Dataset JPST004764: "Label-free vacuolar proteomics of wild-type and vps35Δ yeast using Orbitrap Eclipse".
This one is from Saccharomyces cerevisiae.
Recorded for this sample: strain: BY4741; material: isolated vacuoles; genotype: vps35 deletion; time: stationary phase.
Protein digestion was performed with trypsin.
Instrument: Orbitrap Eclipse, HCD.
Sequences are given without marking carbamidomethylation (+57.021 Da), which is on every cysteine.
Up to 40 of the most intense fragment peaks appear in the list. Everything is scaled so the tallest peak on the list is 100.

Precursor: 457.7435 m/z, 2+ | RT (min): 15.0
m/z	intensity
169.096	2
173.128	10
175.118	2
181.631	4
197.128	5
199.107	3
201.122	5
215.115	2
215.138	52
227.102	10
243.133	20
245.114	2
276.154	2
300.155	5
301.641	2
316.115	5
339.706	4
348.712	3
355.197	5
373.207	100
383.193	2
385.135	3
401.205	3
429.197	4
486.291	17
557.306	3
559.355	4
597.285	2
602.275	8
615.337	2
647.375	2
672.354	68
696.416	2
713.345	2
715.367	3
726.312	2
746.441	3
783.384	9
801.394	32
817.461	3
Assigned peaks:
276.154 → y2 +EK
373.207 → y3 +P
486.291 → y4 +I
615.337 → y5 +E
672.354 → y6 +G
801.394 → y7 +E
401.205 → y7^2
243.133 → b2 +LE
300.155 → b3 +G
429.197 → b4 +E
355.197 → y3-H2O
783.384 → y7-H2O
215.138 → a2
199.107 → int(PE-CO)
227.102 → int(PE)
316.115 → int(EGE)
Assignment: LEGEIPEK
Conf.: almost certain
Mods: none
Cleavages seen: 6 of 7
From protein: Glycerol-1-phosphate phosphohydrolase 1 (GPP1, P41277)
Neutral mass: 913.472 Da
Residues the ladder does not order: E7-K8